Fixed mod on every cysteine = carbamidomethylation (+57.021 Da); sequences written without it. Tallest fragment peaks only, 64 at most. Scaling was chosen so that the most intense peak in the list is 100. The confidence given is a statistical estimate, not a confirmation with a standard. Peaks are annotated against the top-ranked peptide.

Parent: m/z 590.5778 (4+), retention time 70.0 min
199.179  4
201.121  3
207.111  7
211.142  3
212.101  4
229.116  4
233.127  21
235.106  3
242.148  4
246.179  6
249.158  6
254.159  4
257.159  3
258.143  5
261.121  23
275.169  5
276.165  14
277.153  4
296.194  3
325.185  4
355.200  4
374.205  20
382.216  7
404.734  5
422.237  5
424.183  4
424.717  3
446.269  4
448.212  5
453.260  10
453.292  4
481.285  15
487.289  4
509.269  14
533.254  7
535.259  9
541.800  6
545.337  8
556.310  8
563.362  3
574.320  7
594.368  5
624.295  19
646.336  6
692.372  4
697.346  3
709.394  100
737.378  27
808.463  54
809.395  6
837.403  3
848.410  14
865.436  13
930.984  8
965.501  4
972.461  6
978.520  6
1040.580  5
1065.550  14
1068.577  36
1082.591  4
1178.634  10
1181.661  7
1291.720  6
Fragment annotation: 275.169 = y2, 422.237 = y3, 509.269 = y4, 624.295 = y5, 737.378 = y6, 865.436 = y7, 978.520 = y8, 1065.550 = y9, 1178.634 = y10, 1291.720 = y11, 254.159 = b2, 382.216 = b3, 481.285 = b4, 594.368 = b5, 709.394 = b6, 355.200 = b6²⁺, 808.463 = b7, 404.734 = b7²⁺, 453.260 = b8²⁺, 1068.577 = b9, 1181.661 = b10, 257.159 = y2-H2O, 258.143 = y2-NH3, 848.410 = y7-NH3, 692.372 = b6-NH3, 453.292 = a4, 1040.580 = a9, 201.121 = internal LS, 207.111 = internal SF-CO, 229.116 = internal LD, 233.127 = internal PY-CO, 235.106 = internal SF, 242.148 = internal IQ, 249.158 = internal YL-CO, 261.121 = internal PY, 277.153 = internal YL, 325.185 = internal PQV, 374.205 = internal PYL, 487.289 = internal PYLL, 574.320 = internal PYLLS
Proposed peptide: RPQVLDVPYLLSIQLDSFQK, probability 0.99
Mods: none
Molecular formula: C109H175N27O31

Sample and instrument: Enzyme used for proteolysis: trypsin. Instrument used: Orbitrap Fusion Lumos. Fragmentation used: HCD.